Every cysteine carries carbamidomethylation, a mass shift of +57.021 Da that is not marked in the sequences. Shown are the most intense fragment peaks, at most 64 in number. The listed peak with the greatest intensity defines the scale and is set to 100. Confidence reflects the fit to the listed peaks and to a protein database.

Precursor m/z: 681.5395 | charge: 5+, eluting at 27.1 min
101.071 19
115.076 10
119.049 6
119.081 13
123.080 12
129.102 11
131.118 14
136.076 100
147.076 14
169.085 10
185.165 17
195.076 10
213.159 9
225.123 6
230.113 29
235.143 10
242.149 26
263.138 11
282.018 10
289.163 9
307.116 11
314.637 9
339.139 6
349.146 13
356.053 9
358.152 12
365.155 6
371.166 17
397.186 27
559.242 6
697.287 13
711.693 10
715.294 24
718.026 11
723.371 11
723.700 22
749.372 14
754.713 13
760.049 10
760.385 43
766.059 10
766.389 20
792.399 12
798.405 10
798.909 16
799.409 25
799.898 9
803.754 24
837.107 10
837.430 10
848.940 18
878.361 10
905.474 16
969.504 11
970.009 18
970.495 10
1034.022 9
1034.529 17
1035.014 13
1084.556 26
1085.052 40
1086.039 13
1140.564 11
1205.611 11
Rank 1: TQGGSQSSYVLQTEELVVNKQQRETKNSHQ - 90%
PTMs: none | Chemical formula: C141H231N45O53 | Calculated mass: 3402.6764 Da | Precursor error: -4.5 ppm | Cleavages seen: 11 of 29 | Protein: Semenogelin-2 (SEMG2, Q02383) | Precursor neutral mass: 3402.661 Da | Residues the ladder does not order: T1-Q2, G3-Q6, S7-V10, E15-V17, N19-N27, S28-H29
Fragment assignments:
  101.071 imm. Q
  136.076 imm. Y
  147.076 y1
  230.113 b2
  339.139 internal-NSH
  371.166 y3
  559.242 b6
  715.294 b8-18
  723.371 y18^3+
  723.700 y18^3+ isotope
  749.372 y12^2+
  766.059 y19^3+
  766.389 y19^3+ isotope
  798.909 y13^2+
  799.409 y13^2+ isotope
  803.754 y20^3+
  878.361 b9-18
  969.504 y16^2+
  970.009 y16^2+ isotope
  1034.022 y17^2+
  1034.529 y17^2+ isotope
  1084.556 y18^2+
  1085.052 y18^2+ isotope

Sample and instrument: Sample species: Homo sapiens. Experimental condition: material: ejaculated spermatozoa. MS/MS fragmentation: HCD.